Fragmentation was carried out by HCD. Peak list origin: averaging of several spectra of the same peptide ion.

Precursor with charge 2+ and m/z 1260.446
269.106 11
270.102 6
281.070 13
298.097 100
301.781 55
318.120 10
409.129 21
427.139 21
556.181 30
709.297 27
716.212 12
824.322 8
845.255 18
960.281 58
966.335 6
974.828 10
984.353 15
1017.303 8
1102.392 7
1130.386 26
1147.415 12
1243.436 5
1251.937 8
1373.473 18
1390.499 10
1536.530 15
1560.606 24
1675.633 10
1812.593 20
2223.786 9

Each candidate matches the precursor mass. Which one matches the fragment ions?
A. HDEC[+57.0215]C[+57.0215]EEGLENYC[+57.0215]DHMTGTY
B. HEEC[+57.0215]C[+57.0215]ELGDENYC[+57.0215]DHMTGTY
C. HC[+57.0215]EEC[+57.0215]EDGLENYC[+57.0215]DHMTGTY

C

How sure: 99%
Identified fragments:
269.106  internal HM
270.102  a2
298.097  b2
409.129  b3-H2O
427.139  b3
556.181  b4
709.297  y6
716.212  b5
824.322  y7
845.255  b6
960.281  b7
966.335  y8-H2O
974.828  b15++
984.353  y8
1017.303  b8
1102.392  a9
1130.386  b9
1147.415  y9
1251.937  p-NH3++
1373.473  b11
1390.499  y11
1536.530  b12
1560.606  y13
1675.633  y14